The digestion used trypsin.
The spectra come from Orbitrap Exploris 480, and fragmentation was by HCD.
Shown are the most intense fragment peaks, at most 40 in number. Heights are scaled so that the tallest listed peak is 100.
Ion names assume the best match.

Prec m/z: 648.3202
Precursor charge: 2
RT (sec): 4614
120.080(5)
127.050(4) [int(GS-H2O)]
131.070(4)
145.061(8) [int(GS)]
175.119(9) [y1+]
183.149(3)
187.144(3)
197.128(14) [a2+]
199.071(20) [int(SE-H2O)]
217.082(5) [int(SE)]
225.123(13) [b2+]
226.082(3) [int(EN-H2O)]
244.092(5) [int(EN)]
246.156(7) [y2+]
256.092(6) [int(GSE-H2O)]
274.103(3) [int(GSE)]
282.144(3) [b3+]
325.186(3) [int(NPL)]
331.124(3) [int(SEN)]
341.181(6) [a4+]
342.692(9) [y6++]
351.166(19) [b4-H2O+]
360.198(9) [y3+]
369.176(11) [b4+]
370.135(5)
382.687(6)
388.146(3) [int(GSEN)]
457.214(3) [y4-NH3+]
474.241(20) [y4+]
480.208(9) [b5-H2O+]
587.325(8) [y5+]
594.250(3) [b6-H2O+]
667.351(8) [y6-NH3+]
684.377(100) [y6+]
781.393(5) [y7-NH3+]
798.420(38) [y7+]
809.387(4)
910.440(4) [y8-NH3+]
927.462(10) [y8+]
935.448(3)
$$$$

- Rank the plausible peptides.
  (pyro)-QIGSENPLNNAR (0.99)